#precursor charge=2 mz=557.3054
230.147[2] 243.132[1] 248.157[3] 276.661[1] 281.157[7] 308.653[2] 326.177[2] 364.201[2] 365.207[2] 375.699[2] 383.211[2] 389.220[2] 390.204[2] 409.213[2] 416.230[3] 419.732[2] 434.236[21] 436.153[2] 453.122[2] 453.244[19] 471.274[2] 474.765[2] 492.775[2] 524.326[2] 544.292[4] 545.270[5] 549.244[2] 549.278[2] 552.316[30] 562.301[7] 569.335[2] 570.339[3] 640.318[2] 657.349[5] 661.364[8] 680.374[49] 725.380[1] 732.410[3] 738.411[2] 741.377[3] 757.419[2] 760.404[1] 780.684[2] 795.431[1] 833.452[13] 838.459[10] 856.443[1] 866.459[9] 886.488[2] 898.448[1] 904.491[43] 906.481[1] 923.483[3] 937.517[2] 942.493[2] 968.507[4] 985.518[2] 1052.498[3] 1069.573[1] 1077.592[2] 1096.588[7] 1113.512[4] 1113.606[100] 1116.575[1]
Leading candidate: no confident match

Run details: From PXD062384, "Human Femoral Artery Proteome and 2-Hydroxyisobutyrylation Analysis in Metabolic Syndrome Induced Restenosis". The material is from Homo sapiens. Protein cleavage by trypsin. Instrument of acquisition: timsTOF Pro. Fragment m/z values are singly charged equivalents where a charge could be assigned, and as recorded otherwise.